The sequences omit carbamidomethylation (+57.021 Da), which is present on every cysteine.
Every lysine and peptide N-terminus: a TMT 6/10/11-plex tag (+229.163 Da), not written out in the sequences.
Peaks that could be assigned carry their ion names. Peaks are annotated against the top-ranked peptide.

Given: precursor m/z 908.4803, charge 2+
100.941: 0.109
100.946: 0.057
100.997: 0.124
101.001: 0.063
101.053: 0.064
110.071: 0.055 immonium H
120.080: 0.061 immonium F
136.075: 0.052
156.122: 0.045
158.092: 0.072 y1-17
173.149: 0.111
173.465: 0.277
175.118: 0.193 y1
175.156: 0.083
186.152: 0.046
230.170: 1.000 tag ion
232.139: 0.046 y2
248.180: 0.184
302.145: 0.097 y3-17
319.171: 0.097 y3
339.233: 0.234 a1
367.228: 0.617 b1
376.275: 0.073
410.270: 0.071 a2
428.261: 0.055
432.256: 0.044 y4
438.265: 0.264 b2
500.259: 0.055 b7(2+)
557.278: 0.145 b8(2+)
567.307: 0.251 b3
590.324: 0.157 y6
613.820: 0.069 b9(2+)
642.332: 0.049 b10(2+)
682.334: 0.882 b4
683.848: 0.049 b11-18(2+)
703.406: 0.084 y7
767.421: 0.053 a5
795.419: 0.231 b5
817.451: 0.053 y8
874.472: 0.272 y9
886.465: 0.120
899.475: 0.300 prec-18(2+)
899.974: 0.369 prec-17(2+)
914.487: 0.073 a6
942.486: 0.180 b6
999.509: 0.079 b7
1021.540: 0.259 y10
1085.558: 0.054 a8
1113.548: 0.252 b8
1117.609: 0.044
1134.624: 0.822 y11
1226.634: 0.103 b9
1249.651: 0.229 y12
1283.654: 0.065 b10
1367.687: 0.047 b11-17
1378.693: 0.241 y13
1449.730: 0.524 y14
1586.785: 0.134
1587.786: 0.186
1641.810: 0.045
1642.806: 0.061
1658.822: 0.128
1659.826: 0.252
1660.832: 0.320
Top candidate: HAEDLFGNIGTISGR (99%)
Theoretical neutral mass: 1814.9478 Da | Explained intensity: 77% | Bond coverage: 14 of 14 | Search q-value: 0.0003 | Protein: Eukaryotic translation initiation factor 3 subunit J (HCR1, G0S3T4) | Measured neutral mass: 1814.946 Da | Order not fixed by the main ion series: none

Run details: The sample material stems from Thermochaetoides thermophila. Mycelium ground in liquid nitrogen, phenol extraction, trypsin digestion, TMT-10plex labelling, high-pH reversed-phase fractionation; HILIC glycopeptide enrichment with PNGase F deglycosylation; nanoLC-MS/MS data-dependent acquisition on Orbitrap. The sample: strain: CGMCC 3.17990; material: mycelium; medium: CCM medium; time: 3 days growth; temperature: 30, 50 and 55 °C mixed in one TMT set; fraction: 7. Digestion enzyme: trypsin. Acquired on Q Exactive Plus with HCD.